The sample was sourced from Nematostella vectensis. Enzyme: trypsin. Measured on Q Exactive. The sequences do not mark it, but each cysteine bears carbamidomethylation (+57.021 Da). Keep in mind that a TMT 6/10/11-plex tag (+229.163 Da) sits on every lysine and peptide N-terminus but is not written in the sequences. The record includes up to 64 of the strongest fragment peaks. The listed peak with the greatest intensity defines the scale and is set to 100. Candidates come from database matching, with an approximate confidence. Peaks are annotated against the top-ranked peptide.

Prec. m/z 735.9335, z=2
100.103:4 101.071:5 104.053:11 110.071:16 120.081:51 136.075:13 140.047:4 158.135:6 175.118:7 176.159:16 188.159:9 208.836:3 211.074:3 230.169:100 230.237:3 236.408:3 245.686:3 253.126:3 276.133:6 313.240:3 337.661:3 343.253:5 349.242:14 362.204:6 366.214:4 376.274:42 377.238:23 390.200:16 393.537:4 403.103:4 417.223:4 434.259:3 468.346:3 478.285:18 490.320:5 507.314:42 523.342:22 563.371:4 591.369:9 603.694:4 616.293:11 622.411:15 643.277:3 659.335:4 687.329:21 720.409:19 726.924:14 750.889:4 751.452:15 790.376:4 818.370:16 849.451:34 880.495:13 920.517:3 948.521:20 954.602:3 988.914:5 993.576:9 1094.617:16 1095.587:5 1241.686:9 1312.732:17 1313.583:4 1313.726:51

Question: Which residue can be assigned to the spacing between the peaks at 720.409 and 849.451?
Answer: The difference is 129.042, which corresponds to glutamate (E), residue mass 129.043.

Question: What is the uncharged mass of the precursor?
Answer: The neutral mass is 1469.852 Da, from (m/z − 1.00728) × 2.

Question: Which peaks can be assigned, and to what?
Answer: 376.274 is y1 +K, 523.342 is y2 +F, 622.411 is y3 +V, 751.452 is y4 +E, 880.495 is y5 +E, 993.576 is y6 +L, 1094.617 is y7 +T, 377.238 is b1 +F, 478.285 is b2 +T, 591.369 is b3 +L, 720.409 is b4 +E, 849.451 is b5 +E, 948.521 is b6 +V, 1095.587 is b7 +F, 349.242 is a1, 563.371 is a3, 726.924 is precursor-18^2+, 120.081 is immonium F, 230.169 is cleaved tag

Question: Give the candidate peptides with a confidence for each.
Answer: FTLEEVFK - 99%